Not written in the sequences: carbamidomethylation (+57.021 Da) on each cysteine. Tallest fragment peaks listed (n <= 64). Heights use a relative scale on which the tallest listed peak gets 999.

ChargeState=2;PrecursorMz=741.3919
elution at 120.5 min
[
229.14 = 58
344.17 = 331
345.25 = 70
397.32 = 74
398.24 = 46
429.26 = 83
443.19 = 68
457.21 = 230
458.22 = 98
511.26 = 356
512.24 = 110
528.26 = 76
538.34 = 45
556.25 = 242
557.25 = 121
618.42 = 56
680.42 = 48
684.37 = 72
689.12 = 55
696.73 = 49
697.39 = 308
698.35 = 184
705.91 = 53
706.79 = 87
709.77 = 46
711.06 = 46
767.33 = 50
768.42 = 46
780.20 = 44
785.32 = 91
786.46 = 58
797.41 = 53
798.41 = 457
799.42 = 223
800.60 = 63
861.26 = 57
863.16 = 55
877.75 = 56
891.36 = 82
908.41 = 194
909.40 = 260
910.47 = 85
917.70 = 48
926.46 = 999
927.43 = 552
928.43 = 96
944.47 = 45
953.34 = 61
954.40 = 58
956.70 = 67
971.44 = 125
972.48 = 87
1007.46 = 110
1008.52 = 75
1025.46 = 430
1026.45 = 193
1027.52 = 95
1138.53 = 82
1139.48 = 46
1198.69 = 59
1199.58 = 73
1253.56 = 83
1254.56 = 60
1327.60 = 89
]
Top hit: DLDLVQTWNLEK[Label:13C(6)15N(2)], probability 0.99
PTMs: a heavy SILAC label on K12
Theoretical neutral mass: 1480.7653 Da
Precursor mass error: +2.7 ppm
Matched intensity: 76%
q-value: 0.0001
Protein's organism: Homo sapiens
Residues whose order the peaks leave open: D1-L2
Annotation:
- b2, 229.14
- b3, 344.17
- y3, 397.32
- a4, 429.26
- b4, 457.21
- b4 13C, 458.22
- y4, 511.26
- y4 13C, 512.24
- a5, 528.26
- b5-H2O, 538.34
- b5, 556.25
- b6, 684.37
- y5, 697.39
- b7-H2O, 767.33
- b7, 785.32
- b7 13C, 786.46
- y6, 798.41
- y6 13C, 799.42
- y7-H2O, 908.41
- y7-NH3, 909.40
- y7-NH3 13C, 910.47
- y7, 926.46
- y7 13C, 927.43
- b8, 971.44
- b8 13C, 972.48
- y8-H2O, 1007.46
- y8, 1025.46
- y8 13C, 1026.45
- y9, 1138.53
- y9 13C, 1139.48
- b10, 1198.69
- y10, 1253.56
- y10 13C, 1254.56
- b11, 1327.60

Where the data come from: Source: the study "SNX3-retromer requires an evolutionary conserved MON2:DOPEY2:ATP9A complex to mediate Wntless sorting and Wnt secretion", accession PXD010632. The sample comes from Homo sapiens. The study identifies interaction partners of the retromer-associated sorting nexin SNX3 in human cells to understand how SNX3-retromer sorts the Wnt chaperone Wntless. GFP, GFP-SNX3 and GFP-SNX12 expressing RPE-1 cells were SILAC-labelled, immunoisolated with GFP traps, pooled and analysed together in one multiplexed LC-MS/MS dataset. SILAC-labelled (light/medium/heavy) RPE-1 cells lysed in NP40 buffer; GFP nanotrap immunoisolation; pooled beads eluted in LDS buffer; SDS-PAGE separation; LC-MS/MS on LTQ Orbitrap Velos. Recorded for this sample: strain: RPE-1; material: cell lysate; extract: GFP nanotrap immunoprecipitation; silac channels: GFP (light), GFP-SNX3 (medium), GFP-SNX12 (heavy). Digested with trypsin. Recorded with CID fragmentation (instrument: LTQ Orbitrap Velos). MS2 resolution: low (0.5 m/z tolerance).